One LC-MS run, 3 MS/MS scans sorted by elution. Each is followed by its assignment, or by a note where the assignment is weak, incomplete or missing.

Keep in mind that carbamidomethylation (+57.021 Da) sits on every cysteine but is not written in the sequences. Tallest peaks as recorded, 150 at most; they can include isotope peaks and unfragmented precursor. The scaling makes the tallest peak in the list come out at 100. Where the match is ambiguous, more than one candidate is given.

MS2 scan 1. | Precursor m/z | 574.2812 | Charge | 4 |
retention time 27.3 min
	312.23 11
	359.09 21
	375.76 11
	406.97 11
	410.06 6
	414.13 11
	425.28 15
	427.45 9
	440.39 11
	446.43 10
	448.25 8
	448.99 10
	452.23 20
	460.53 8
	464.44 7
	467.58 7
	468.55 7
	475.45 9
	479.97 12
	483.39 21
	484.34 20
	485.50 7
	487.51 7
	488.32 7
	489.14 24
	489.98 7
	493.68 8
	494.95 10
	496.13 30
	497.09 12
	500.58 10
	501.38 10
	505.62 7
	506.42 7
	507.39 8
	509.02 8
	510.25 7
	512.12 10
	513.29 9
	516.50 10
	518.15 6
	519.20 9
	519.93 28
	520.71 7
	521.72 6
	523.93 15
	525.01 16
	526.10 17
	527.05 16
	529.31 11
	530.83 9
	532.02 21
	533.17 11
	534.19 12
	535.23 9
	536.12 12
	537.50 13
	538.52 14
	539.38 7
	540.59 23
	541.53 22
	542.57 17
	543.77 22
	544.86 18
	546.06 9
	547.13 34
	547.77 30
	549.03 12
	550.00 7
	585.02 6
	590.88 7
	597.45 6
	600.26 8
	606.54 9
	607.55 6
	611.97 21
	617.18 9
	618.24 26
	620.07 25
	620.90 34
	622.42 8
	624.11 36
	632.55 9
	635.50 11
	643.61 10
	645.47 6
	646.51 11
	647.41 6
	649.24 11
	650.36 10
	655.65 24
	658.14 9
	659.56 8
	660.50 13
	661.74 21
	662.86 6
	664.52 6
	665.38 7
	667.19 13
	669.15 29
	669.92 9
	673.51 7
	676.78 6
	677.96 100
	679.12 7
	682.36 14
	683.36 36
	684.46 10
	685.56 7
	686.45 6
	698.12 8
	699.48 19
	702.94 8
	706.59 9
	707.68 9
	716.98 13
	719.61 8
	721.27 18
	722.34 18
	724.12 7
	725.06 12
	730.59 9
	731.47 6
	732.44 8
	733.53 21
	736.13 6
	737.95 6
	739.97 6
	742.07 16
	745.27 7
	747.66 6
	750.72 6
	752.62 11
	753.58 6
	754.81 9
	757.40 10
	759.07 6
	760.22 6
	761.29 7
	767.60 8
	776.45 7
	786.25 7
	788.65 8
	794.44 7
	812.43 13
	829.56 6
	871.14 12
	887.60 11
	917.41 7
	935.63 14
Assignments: 359.09: y3 +PSR; 496.13: y4 +H; 620.90: y11++; 677.96: y12++ +N; 312.23: b3 +TPI; 425.28: b4 +I; 683.36: b6 +EE; 812.43: b7 +E; 721.27: b13++; 624.11: y5 or y16+++; 497.09: y4 isotope; 684.46: b6 isotope
Sequences that fit:
1) TPIIEEEQNN[Deamidated]SANTQKHPSR (confidence 45%)
2) TPIIEEEQN[Deamidated]NSANTQKHPSR (confidence 35%)
3) TPIIEEEQNNSAN[Deamidated]TQKHPSR (confidence 10%)
The fragments leave the site open.

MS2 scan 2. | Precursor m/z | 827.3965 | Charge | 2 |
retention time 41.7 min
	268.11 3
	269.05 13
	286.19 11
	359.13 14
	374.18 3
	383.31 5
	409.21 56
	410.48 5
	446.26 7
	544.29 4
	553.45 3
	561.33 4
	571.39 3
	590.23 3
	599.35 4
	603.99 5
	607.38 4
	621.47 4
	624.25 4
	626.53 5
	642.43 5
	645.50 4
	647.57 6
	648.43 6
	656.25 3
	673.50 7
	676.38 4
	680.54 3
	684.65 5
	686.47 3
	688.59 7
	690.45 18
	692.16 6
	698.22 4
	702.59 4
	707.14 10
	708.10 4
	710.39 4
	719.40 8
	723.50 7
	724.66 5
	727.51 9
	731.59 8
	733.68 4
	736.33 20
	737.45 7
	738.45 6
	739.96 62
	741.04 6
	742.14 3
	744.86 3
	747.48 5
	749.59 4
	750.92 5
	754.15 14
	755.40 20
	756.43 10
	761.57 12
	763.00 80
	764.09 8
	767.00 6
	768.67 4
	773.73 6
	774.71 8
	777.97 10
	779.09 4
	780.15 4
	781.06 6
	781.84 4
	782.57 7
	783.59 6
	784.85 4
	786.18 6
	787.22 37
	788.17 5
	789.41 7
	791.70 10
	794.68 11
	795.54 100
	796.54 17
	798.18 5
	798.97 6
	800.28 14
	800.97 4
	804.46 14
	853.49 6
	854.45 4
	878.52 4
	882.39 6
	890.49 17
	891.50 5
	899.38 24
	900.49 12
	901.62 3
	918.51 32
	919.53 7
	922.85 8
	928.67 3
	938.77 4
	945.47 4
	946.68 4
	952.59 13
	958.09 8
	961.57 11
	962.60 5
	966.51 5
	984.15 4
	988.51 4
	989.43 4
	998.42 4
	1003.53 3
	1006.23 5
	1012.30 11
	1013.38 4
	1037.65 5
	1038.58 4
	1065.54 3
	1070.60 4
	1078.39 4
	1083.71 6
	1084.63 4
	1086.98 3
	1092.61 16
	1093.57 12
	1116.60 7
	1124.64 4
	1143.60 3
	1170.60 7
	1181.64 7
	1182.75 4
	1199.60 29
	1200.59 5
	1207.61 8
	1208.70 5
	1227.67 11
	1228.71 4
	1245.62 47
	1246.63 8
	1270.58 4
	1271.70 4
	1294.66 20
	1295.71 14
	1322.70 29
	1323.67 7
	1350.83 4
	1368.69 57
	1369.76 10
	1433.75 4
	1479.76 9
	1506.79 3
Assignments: 409.21: y3 +SFR; 736.33: y6 +PS[Formyl]D; 899.38: y7 +Y; 1170.60: y10 +SAI; 1271.70: y11 +T; 1368.69: y12 +P; 763.00: y13++ +R; 286.19: b2 +ER; 383.31: b3 +P; 755.40: b7; 918.51: b8 +Y; 1245.62: b11 +PS[Formyl]D; 1479.76: b13 +SF; 719.40: y6-NH3; 882.39: y7-NH3; 1065.54: y9-H2O; 1506.79: y13-H2O; 268.11: b2-H2O; 269.05: b2-NH3; 624.25: b6-H2O; 890.49: a8; 756.43: b7 isotope; 919.53: b8 isotope; 1246.63: b11 isotope; 1369.76: y12 isotope
Sequences that fit:
1) ERPTSAIYPS[Formyl]DSFR (confidence 85%)
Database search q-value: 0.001
Order not shown by the fragments: S5-I7, P9-D11, S12-F13

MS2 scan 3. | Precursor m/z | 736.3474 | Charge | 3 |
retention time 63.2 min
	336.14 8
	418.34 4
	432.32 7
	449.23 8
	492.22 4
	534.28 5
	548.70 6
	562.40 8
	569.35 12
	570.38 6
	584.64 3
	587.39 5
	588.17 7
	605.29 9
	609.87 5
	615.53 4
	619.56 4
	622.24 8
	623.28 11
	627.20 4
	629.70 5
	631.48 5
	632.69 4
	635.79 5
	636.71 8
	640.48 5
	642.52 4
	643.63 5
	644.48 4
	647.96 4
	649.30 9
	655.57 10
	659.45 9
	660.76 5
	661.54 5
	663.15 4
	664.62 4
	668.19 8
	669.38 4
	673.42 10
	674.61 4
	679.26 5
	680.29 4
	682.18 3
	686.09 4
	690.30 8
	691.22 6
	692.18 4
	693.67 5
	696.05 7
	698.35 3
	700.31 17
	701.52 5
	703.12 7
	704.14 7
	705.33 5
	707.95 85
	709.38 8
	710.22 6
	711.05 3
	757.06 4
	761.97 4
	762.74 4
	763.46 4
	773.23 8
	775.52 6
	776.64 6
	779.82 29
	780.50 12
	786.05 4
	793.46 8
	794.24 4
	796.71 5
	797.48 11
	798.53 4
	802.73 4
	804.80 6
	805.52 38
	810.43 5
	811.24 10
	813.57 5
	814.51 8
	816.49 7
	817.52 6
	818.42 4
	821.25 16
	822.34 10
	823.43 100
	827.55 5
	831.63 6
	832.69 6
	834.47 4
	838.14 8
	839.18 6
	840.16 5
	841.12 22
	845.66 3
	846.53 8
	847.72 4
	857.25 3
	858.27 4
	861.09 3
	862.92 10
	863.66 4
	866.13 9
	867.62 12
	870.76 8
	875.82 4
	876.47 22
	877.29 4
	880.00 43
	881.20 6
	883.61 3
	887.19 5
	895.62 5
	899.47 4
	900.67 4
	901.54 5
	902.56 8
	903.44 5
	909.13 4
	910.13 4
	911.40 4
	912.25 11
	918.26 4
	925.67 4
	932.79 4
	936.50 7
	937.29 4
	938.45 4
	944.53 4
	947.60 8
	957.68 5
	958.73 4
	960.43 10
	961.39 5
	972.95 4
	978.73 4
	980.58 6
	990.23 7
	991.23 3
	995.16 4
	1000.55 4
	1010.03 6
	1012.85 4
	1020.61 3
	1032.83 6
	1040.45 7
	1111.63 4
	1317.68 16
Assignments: 432.32: y4; 569.35: y5 +H; 797.48: y7 +EV; 960.43: y8 +Y; 1317.68: y11 +PEM; 659.45: y11++; 707.95: y12++ +P; 779.82: y14++ +SG; 823.43: y15++ +S; 880.00: y16++ +I; 336.14: b3 +GMF; 449.23: b4 +L; 562.40: b5 +I; 649.30: b6 +S; 793.46: b8 +SG; 814.51: y15-H2O++; 570.38: y5 isotope; 798.53: y7 isotope; 961.39: y8 isotope
Sequences that fit:
1) GMFLISSGPPEMYEVHAAS[Formyl]R (confidence 80%)

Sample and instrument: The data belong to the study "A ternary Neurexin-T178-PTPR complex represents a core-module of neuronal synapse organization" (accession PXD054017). Organisms in this study: Mus musculus and Rattus norvegicus. Sample conditions: material: brain membrane fraction; genotype: NRX3 knockout; treatment: affinity purification with anti-NRX3; method: Orbitrap Elite, CID top10. Digestion of the proteins employed trypsin. These are CID spectra. Fragment masses are of low resolution, good to about 0.5 m/z.